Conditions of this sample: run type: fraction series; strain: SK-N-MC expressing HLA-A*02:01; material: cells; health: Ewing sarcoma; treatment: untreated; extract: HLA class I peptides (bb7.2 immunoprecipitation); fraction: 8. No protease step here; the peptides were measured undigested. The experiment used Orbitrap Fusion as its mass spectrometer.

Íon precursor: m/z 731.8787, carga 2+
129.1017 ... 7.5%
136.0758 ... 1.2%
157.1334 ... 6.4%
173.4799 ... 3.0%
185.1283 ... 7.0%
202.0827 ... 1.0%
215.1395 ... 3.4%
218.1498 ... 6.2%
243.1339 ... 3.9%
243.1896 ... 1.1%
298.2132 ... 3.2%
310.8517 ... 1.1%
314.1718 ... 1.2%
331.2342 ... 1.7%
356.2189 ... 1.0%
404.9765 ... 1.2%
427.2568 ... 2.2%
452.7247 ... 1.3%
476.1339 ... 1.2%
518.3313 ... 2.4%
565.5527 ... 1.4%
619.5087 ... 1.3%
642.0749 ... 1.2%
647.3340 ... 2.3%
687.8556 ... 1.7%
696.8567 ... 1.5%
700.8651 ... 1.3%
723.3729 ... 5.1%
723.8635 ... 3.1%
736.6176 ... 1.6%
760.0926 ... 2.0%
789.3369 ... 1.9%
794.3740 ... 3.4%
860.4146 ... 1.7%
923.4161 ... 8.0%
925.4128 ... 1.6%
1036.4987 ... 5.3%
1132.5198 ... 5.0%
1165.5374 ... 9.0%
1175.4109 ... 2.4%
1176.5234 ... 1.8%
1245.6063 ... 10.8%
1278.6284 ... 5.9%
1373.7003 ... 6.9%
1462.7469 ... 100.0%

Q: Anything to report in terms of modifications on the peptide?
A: Modified: yes (oxidation on M7).

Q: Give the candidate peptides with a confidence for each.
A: {"ALLELEM(ox)NSDLKA": 0.99}

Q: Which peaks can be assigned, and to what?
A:
m/z 157.1334: a2
m/z 185.1283: b2
m/z 218.1498: y2
m/z 298.2132: b3
m/z 331.2342: y3
m/z 356.2189: internal-LLE
m/z 427.2568: b4
m/z 647.3340: y6
m/z 794.3740: y7
m/z 923.4161: y8
m/z 1036.4987: y9
m/z 1132.5198: b10
m/z 1165.5374: y10
m/z 1245.6063: b11
m/z 1278.6284: y11
m/z 1373.7003: b12
m/z 1462.7469: precursor

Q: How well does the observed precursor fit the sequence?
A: The deviation from the calculated m/z of 731.8765 is +3.0 ppm.

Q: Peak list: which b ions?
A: b2, b3, b4, b10, b11 and b12.